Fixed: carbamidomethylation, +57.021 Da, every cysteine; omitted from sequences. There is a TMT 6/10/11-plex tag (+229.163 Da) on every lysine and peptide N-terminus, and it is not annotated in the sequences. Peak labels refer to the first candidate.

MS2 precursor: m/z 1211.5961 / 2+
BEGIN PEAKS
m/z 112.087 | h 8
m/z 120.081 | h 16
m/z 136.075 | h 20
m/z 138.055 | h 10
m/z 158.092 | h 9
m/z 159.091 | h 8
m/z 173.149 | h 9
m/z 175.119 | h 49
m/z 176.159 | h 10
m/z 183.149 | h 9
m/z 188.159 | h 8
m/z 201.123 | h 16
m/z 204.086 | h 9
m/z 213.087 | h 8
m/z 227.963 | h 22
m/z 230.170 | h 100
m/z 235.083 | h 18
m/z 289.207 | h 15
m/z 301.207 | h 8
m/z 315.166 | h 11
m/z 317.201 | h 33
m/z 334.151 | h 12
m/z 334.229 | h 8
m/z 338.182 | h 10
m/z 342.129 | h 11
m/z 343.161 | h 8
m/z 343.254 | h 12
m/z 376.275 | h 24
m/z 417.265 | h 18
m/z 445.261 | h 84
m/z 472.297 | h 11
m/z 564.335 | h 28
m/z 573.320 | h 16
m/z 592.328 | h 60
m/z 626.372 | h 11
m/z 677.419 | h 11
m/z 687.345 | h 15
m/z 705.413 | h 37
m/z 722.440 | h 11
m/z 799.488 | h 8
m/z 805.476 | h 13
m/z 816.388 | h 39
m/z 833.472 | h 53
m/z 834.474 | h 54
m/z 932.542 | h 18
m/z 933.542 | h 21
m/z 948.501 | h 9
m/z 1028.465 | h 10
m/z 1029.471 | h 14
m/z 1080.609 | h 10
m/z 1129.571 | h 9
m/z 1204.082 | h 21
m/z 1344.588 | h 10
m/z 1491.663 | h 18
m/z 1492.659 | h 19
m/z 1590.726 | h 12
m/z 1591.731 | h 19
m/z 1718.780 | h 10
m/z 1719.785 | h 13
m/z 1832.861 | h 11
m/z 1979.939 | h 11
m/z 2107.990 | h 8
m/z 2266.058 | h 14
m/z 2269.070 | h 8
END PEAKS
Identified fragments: 112.087 is immonium R-17, 120.081 is immonium F, 136.075 is immonium Y, 158.092 is y(1)-17, 175.119 is y(1), 213.087 is internal PD, 230.170 is tag ion, 289.207 is a(1), 317.201 is b(1), 338.182 is y(2), 342.129 is internal PDE, 417.265 is a(2), 445.261 is b(2), 564.335 is a(3), 592.328 is b(3), 677.419 is a(4), 687.345 is y(5), 705.413 is b(4), 805.476 is a(5), 816.388 is y(6), 833.472 is b(5), 834.474 is b(5) M+1, 932.542 is b(6), 933.542 is b(6) M+1, 1028.465 is y(8)
Candidates, best first:
1. SQFLQVFNNSPDETTFYR	near certain, 99%
Molecular formula: C107[13C]4H161N26[15N]O34
Precursor error: -1.1 ppm
Matched intensity: 61%
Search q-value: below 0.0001
Observed mass: 2421.178 Da
Residues the ladder does not order: F7-S10, P11-D12, T14-F16

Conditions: Sample organism: Drosophila melanogaster. Recorded for this sample: material: embryos; time: 18-24 h after egg laying; extract: anti-HA immunoprecipitation; mixed conditions: BRWD3-HA IP and Oregon-R control IP, 3 replicates each. Digest: trypsin. The peptide ions were fragmented by HCD; the mass spectrometer was Orbitrap Fusion.